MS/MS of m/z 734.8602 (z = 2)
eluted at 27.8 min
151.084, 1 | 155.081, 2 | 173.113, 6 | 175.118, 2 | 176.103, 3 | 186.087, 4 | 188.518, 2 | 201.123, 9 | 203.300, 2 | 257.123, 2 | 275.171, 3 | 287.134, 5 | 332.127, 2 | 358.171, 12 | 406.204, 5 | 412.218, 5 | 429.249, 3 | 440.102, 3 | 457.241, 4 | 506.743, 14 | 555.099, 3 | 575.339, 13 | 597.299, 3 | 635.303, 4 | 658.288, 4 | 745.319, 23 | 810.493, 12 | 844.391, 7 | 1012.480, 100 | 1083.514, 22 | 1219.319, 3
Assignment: VTGQAPAVSHDSSGR, 0.99
Modified residues: none | Error: -0.5 ppm | Matched intensity: 77% | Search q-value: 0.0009 | Order not shown by the fragments: V1-T2, G3-Q4, P6-A7, H10-D11, S12-G14
Fragment ions: 175.118 = y1, 186.087 = int(GQ), 201.123 = b2, 257.123 = int(GQA), 287.134 = int(TGQ), 358.171 = int(TGQA), 406.204 = y4, 429.249 = a5, 457.241 = b5, 506.743 = y10^2, 658.288 = y6, 745.319 = y7, 844.391 = y8, 1012.480 = y10, 1083.514 = y11

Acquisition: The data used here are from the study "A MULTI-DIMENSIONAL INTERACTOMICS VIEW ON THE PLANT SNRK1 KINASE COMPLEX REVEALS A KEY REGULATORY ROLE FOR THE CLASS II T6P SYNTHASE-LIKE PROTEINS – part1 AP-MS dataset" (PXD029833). The sample was sourced from Arabidopsis thaliana. Protease used: trypsin.